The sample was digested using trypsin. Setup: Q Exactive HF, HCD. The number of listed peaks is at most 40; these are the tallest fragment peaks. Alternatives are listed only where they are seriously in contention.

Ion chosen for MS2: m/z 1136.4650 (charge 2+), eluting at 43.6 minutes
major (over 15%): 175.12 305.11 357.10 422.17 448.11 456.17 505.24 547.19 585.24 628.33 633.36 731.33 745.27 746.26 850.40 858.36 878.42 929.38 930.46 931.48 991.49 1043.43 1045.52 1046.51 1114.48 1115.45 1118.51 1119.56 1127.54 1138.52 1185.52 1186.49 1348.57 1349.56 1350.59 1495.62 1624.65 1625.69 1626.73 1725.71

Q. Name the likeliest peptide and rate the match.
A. DDGC[Carbamidomethyl]VTEFYAANALC[Carbamidomethyl]YC[Carbamidomethyl]DK
Confidence in the match: high, 99%

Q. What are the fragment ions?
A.
ion	m/z
y3	422.17
y4	585.24
y5	745.27
y6	858.36
y7	929.38
y8	1043.43
y9	1114.48
y10	1185.52
y11	1348.57
y12	1495.62
y13	1624.65
y14	1725.71
b4	448.11

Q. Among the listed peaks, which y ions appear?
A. y3, y4, y5, y6, y7, y8, y9, y10, y11, y12, y13 and y14.

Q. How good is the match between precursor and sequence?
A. The calculated m/z is 1136.4532, so the error is +10.4 ppm.